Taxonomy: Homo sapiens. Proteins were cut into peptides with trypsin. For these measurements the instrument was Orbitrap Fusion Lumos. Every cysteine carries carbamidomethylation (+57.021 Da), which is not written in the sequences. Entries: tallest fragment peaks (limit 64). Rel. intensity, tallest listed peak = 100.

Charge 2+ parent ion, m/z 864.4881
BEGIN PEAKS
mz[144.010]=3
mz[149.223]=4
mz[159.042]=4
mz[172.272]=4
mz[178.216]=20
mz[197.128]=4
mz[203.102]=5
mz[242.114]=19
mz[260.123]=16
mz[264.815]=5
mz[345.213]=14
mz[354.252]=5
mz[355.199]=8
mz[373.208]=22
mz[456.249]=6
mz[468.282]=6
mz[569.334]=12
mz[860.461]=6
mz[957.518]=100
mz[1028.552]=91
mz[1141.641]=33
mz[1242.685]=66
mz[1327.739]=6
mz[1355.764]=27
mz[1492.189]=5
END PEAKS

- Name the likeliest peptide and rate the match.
  TTGLITIAPGVEMIVGR
Estimated confidence: 99%
Next best: none

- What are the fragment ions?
  860.461  y8
957.518  y9 +P
1028.552  y10 +A
1141.641  y11 +I
1242.685  y12 +T
1355.764  y13 +I
203.102  b2 +TT
260.123  b3 +G
373.208  b4 +L
242.114  b3-H2O
355.199  b4-H2O
468.282  b5-H2O
569.334  b6-H2O
345.213  a4

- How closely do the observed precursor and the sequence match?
  m/z (calc) = 864.4898; error = -2.0 ppm.

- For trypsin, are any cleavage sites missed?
  No missed cleavages.

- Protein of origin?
  Protocadherin-15 (PCDH15, Q96QU1), residues 561 to 577.